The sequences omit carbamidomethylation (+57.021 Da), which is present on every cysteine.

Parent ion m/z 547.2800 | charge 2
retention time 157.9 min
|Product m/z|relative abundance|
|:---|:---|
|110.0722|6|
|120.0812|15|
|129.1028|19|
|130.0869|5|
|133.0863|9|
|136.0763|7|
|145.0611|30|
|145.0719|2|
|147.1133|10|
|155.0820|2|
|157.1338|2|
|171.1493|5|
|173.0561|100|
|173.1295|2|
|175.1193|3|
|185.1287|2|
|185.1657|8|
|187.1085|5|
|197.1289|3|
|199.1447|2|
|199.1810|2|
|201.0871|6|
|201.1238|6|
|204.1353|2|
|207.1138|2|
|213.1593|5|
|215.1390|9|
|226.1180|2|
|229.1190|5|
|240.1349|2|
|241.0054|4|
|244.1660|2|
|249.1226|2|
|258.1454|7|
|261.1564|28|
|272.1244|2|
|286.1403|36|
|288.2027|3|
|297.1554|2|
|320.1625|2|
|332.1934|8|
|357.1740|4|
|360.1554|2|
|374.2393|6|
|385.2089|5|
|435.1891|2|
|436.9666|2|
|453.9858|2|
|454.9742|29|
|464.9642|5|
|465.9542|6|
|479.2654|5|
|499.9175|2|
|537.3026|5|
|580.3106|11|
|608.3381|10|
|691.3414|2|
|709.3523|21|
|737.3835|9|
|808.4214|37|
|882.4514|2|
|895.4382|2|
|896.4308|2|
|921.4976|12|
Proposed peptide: (carb)-EIAEAYLGGK - 0.99
Mods: carbamylation on the N-terminus
Elemental formula: C48H76N12O17
Monoisotopic mass: 1092.5451 Da
Precursor neutral mass: 1092.545 Da
Annotated peaks:
m/z 129.1028: y1-H2O
m/z 130.0869: y1-NH3
m/z 136.0763: immonium Y
m/z 145.0611: a1
m/z 147.1133: y1
m/z 157.1338: int. IA-CO
m/z 173.0561: b1
m/z 185.1287: int. IA
m/z 187.1085: y2-NH3
m/z 201.0871: int. AE
m/z 204.1353: y2
m/z 258.1454: a2
m/z 261.1564: y3
m/z 272.1244: int. AEA
m/z 286.1403: b2
m/z 357.1740: b3
m/z 374.2393: y4
m/z 385.2089: int. IAEA
m/z 435.1891: int. AEAY
m/z 537.3026: y5
m/z 608.3381: y6
m/z 737.3835: y7
m/z 808.4214: y8
m/z 921.4976: y9

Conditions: This one is from Homo sapiens. Sample details: strain: HEK293T; material: cells; method: Q Exactive, data-dependent MS/MS. Proteolysis: trypsin. Fragmentation: HCD.